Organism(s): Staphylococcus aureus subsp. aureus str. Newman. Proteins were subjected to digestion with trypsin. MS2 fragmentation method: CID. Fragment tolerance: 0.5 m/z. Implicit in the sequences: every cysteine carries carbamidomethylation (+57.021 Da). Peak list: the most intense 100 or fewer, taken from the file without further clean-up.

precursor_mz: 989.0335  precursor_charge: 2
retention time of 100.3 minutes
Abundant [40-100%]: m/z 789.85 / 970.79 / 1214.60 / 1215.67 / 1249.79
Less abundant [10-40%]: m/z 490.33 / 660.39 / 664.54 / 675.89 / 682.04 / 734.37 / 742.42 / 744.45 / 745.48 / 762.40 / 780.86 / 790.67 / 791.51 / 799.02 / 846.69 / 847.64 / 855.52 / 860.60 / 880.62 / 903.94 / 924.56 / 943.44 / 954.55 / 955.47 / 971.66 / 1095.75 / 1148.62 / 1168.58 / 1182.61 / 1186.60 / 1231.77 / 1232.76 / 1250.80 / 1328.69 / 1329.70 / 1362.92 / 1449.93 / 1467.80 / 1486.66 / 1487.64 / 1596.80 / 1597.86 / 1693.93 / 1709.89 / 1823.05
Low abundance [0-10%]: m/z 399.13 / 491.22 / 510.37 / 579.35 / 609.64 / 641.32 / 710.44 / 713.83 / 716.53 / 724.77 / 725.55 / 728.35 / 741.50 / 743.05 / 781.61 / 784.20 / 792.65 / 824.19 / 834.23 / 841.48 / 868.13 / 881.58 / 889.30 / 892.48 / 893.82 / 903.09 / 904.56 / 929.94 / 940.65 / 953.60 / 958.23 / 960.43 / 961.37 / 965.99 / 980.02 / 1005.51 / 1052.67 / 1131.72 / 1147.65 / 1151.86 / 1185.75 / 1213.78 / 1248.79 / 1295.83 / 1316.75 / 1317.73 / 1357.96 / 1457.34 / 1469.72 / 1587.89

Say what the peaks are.
399.13 -> b4, 510.37 -> y4 or b5-H2O, 609.64 -> y5, 682.04 -> y11²⁺, 710.44 -> b7-H2O, 728.35 -> b7, 745.48 -> y6, 789.85 -> y13²⁺, 847.64 -> y14²⁺, 860.60 -> y7, 980.02 -> p-H2O²⁺, 1131.72 -> y9-NH3, 1148.62 -> y9, 1214.60 -> b11-H2O, 1215.67 -> b11-H2O 13C, 1231.77 -> y10-H2O, 1232.76 -> b11 or y10-NH3, 1249.79 -> y10, 1250.80 -> y10 13C, 1362.92 -> y11, 1449.93 -> y12, 1467.80 -> b13, 1596.80 -> b14, 1597.86 -> b14 13C, 1693.93 -> y14, 1709.89 -> b15, 1823.05 -> b16

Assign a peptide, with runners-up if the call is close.
GLIDESLTCQDK[Label:13C(6)15N(2)]VELIK[Label:13C(6)15N(2)]
Reliability: high

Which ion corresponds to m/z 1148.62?
That's y9 at m/z 1148.62, in other words the last 9 residues (CQDKVELIK), charge 1+.

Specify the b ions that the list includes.
b4, b7, b13, b14, b15 and b16.

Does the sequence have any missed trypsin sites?
None were missed.